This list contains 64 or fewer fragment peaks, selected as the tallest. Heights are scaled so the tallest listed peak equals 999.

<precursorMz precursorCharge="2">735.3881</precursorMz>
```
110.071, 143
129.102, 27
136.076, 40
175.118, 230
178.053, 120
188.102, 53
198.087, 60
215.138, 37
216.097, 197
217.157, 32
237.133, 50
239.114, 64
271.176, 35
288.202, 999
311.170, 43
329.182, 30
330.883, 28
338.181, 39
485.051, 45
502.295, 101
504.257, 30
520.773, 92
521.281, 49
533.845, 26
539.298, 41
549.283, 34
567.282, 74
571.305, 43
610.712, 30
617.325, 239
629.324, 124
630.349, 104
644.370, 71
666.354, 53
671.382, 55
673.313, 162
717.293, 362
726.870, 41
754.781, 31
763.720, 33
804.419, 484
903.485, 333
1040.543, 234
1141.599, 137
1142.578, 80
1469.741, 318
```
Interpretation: NTITHVSSPGTVTR
How sure: near certain, 99%
Other candidates: none close
Elemental formula: C61H104N20O22
Precursor mass error: -1.2 ppm
Intensity explained: 46%
Backbone bonds with an ion: 7 of 13
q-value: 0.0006
Protein match: RCG35999, isoform CRA_b (Smtn, A6IKC2)
Residues: 506-519
Order not shown by the fragments: N1-T2, P9-T13
Marked peaks:
```
110.071, 143 = imm H
129.102, 27 = unassigned
136.076, 40 = unassigned
175.118, 230 = y1+
178.053, 120 = unassigned
188.102, 53 = a2+
198.087, 60 = b2-H2O+
215.138, 37 = int. TI
216.097, 197 = b2+
217.157, 32 = unassigned
237.133, 50 = int. HV
239.114, 64 = int. TH
271.176, 35 = unassigned
288.202, 999 = unassigned
311.170, 43 = b3-H2O+
329.182, 30 = b3+
330.883, 28 = unassigned
338.181, 39 = int. THV
485.051, 45 = unassigned
502.295, 101 = unassigned
504.257, 30 = unassigned
520.773, 92 = y10++
521.281, 49 = unassigned
533.845, 26 = unassigned
539.298, 41 = unassigned
549.283, 34 = b5-H2O+
567.282, 74 = b5+
571.305, 43 = y11++
610.712, 30 = unassigned
617.325, 239 = unassigned
629.324, 124 = unassigned
630.349, 104 = y6+
644.370, 71 = unassigned
666.354, 53 = b6+
671.382, 55 = unassigned
673.313, 162 = unassigned
717.293, 362 = unassigned
726.870, 41 = precursor-NH3++
754.781, 31 = unassigned
763.720, 33 = unassigned
804.419, 484 = y8+
903.485, 333 = y9+
1040.543, 234 = y10+
1141.599, 137 = y11+
1142.578, 80 = unassigned
1469.741, 318 = unassigned
```

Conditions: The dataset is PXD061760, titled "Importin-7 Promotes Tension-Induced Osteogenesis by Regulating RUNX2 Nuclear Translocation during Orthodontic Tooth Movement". The sample was taken from Rattus norvegicus. Digestion of the proteins employed trypsin. Tandem mass spectra were obtained on Q Exactive. Peaks come from MaxQuant's processed lists, in which most multiply charged fragments are given as 1+.